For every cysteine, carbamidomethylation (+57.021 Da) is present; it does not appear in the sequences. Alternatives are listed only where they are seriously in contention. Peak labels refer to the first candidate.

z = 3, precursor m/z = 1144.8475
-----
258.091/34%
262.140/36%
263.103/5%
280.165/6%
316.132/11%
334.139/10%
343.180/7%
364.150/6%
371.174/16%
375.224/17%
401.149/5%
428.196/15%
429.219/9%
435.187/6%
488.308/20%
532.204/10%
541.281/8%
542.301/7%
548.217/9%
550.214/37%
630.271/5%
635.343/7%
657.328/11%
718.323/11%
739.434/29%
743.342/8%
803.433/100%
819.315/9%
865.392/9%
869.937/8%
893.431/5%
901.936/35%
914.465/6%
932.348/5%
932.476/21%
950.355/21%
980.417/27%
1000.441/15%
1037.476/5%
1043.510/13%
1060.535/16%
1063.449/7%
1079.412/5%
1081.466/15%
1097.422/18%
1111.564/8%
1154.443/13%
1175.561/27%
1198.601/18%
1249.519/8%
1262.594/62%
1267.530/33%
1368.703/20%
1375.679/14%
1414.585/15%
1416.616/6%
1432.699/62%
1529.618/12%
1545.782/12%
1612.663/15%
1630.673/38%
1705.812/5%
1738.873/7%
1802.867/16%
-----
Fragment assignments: internal PC at 258.091; y2 at 262.140; internal FD at 263.103; b3-H2O at 316.132; b3 at 334.139; internal FDT at 364.150; internal PCI at 371.174; y3 at 375.224; internal PN[+0.9840]GM at 401.149; internal PCIG at 428.196; internal PAM[+15.9949]L at 429.219; b4 at 435.187; y4 at 488.308; b5-H2O at 532.204; internal PCIGL at 541.281; internal PAM[+15.9949]LI at 542.301; internal PN[+0.9840]GMF at 548.217; b5 at 550.214; y5 at 635.343; internal PAM[+15.9949]LID at 657.328; y7-CH4SO at 739.434; y7 at 803.433; b8 at 819.315; y16-CH4SO++ at 869.937; y16-NH3++ at 893.431; y16++ at 901.936; y8-H2O at 914.465; b9-H2O at 932.348; y8 at 932.476; b9 at 950.355; y9-NH3 at 1043.510; y9 at 1060.535; b10-H2O at 1079.412; b10 at 1097.422; y10-CH4SO at 1111.564; b11 at 1154.443; y10 at 1175.561; y11-CH4SO at 1198.601; b12-H2O at 1249.519; y11 at 1262.594; b12 at 1267.530; y13-CH4SO at 1368.703; y12 at 1375.679; b13 at 1414.585; y13 at 1432.699; b14 at 1529.618; y14 at 1545.782; b15-H2O at 1612.663; b15 at 1630.673; y15 at 1705.812; y16-CH4SO at 1738.873; y16 at 1802.867
Top hit: FGETDPN[+0.9840]GMFGLFDTPCIGLSDQEPAM[+15.9949]LIDK
P(correct): 95%
Mass error: -1.2 ppm | Protein: NAD-reducing hydrogenase HoxS subunit alpha (hoxF, P22317) | Protein's organism: Cupriavidus necator | Observed mass: 3431.521 Da

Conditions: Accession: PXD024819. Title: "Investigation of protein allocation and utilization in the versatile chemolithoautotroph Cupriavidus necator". The specimen is from Cupriavidus necator H16. Sample conditions: strain: H16 (DSM 428); genome: GCA_000009285.2; material: whole cells; setting: chemostat steady state; medium: minimal medium, ammonium limitation (fructose carbon source); dilution rate: 0.25 per hour. Protease used: trypsin. The instrument in this experiment was Q Exactive HF; ions were fragmented by HCD.